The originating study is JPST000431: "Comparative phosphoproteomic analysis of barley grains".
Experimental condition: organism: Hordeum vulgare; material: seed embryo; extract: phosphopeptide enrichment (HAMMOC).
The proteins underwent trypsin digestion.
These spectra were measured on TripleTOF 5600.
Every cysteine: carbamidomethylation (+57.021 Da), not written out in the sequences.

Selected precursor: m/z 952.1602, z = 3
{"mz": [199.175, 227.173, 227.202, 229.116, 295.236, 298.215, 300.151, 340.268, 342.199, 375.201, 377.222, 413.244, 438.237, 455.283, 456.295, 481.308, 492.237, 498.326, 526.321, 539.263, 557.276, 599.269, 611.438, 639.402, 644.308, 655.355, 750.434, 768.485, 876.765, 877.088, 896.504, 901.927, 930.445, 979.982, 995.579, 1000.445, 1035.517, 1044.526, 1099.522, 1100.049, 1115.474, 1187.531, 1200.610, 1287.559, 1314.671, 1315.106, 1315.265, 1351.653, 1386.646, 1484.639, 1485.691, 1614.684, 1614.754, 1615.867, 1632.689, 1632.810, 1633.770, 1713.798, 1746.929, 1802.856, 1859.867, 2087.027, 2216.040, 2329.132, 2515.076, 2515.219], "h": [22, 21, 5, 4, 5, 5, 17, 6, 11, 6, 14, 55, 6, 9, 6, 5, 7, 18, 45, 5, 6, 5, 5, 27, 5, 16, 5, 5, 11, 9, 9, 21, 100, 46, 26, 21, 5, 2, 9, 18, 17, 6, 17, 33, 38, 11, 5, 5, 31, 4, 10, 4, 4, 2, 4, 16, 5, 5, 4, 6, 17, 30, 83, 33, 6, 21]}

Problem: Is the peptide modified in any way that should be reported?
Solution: No modifications to list.

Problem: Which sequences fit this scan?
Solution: IILDAIEQVGGIFVVTADHGNAEDMVK
Estimated confidence: 0.99

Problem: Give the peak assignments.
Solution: 227.173 -> b2+, 229.116 -> int. LD, 342.199 -> int. ILD, 375.201 -> int. GGIF, 377.222 -> y3+, 455.283 -> b4+, 492.237 -> y4+, 498.326 -> a5+, 526.321 -> b5+, 639.402 -> b6+, 750.434 -> b7-H2O+, 876.765 -> y25+++, 896.504 -> b8+, 901.927 -> y17++, 930.445 -> y18++, 979.982 -> y19++, 995.579 -> b9+, 1000.445 -> y9+, 1035.517 -> y20-NH3++, 1099.522 -> y21-H2O++, 1115.474 -> y10+, 1200.610 -> y23++, 1287.559 -> y12+, 1314.671 -> y25++, 1386.646 -> y13+, 1485.691 -> y14+, 1614.754 -> y15-H2O+, 1802.856 -> y17+, 1859.867 -> y18+, 2087.027 -> y20+, 2216.040 -> y21+, 2329.132 -> y22+, 2515.219 -> y24+